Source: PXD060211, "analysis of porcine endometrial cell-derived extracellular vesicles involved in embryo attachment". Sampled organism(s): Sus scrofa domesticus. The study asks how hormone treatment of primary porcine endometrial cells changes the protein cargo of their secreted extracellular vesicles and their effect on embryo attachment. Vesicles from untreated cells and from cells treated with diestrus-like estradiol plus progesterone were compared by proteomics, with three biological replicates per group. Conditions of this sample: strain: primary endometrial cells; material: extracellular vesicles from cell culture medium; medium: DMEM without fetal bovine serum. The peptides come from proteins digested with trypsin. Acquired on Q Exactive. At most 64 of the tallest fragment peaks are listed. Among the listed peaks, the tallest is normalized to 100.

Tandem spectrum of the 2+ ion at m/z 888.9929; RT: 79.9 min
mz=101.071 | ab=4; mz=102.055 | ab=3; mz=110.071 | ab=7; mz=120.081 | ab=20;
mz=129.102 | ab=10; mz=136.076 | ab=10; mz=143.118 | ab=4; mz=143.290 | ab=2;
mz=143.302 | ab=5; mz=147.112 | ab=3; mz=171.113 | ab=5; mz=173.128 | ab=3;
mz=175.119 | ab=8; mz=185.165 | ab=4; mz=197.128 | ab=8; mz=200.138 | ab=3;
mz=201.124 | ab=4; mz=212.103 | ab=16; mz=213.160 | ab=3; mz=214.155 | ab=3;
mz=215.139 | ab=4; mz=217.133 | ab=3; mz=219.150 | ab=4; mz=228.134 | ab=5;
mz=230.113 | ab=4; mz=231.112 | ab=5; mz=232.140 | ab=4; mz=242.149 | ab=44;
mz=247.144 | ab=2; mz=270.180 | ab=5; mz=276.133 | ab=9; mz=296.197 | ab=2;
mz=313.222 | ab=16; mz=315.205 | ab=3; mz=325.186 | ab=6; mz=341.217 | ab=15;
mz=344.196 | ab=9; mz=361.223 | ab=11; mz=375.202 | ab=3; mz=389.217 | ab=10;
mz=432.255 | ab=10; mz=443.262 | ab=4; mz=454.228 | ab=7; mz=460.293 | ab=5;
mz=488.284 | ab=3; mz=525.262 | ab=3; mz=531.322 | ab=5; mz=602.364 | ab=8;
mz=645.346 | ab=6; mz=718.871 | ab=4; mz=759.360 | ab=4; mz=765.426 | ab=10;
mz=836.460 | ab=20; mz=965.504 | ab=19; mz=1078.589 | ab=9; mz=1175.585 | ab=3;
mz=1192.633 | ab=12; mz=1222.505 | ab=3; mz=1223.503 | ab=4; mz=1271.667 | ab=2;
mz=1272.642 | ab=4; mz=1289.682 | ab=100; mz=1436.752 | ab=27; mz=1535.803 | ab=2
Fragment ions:
175.119  y_1
232.140  y_2
432.255  y_4
531.322  y_5
602.364  y_6
765.426  y_7
836.460  y_8
965.504  y_9
1078.589  y_10
1192.633  y_11
1289.682  y_12
645.346  y_12²⁺
1436.752  y_13
242.149  b_3
341.217  b_4
488.284  b_5
1271.667  y_12-H2O
101.071  a_2
214.155  a_3
313.222  a_4
460.293  a_5
143.118  int GL-CO
171.113  int GL
173.128  int SL-CO
185.165  int LV-CO
200.138  int NL-CO
201.124  int SL
212.103  int PN
213.160  int LV
219.150  int VF-CO
228.134  int NL
247.144  int VF
270.180  int GLV
325.186  int PNL
344.196  int VFP
454.228  int PNLE
525.262  int PNLEA
102.055  immonium E
120.081  immonium F
136.076  immonium Y
First choice: AGLVFPNLEAYAVSLGR
Assignment confidence: good, 90%
Next best: none found
Modifications: none
Elemental formula: C82H129N21O23
Precursor error: +8.0 ppm
Share of listed intensity explained: 79%
Bond coverage: 13 of 16
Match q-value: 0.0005
Measured neutral mass: 1775.971 Da
Order not fixed by the main ion series: A1-L3, S14-L15